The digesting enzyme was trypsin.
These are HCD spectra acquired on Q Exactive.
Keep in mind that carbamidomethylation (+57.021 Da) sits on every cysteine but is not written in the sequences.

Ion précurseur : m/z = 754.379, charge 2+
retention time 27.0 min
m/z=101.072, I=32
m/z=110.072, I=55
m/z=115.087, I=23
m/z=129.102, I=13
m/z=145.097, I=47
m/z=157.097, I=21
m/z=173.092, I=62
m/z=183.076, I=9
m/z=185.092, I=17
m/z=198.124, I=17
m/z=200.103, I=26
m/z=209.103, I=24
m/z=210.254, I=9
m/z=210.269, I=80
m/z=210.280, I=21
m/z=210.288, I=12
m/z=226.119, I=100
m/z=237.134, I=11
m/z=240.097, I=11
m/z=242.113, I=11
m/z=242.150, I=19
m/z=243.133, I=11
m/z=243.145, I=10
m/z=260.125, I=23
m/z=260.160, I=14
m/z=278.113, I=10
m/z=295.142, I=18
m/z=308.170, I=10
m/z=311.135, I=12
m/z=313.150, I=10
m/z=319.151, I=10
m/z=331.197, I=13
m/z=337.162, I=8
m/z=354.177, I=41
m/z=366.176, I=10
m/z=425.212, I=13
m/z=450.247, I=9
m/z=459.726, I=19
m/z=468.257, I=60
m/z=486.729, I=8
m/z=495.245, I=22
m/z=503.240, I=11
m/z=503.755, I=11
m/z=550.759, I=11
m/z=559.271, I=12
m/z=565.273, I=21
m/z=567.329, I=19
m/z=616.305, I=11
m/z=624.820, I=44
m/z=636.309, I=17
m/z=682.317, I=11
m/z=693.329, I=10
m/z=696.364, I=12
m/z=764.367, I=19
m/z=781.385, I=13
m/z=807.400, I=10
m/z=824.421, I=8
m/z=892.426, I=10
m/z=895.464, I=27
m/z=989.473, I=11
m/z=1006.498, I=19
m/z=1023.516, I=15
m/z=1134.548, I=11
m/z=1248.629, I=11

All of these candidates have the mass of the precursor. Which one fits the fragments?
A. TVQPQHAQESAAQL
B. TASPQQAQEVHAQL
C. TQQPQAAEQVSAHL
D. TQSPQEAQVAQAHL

Answer B: TASPQQAQEVHAQL.

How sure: 99%
What each peak is:
* 101.072 = imm(Q)
* 110.072 = imm(H)
* 145.097 = a2
* 173.092 = b2
* 242.113 = b3-H2O
* 242.150 = y2-H2O
* 243.133 = y2-NH3
* 260.125 = b3
* 260.160 = y2
* 295.142 = internal-SPQ-H2O
* 308.170 = internal-VHA
* 313.150 = internal-SPQ
* 331.197 = y3
* 337.162 = internal-HAQ
* 354.177 = internal-PQQ
* 366.176 = internal-EVH
* 425.212 = internal-PQQA
* 450.247 = y4-H2O
* 468.257 = y4
* 503.755 = y9-NH3 2+
* 567.329 = y5
* 616.305 = y11-NH3 2+
* 624.820 = y11 2+
* 682.317 = internal-PQQAQE
* 696.364 = y6
* 807.400 = y7-NH3
* 824.421 = y7
* 895.464 = y8
* 1006.498 = y9-NH3
* 1023.516 = y9
* 1134.548 = y10-NH3
* 1248.629 = y11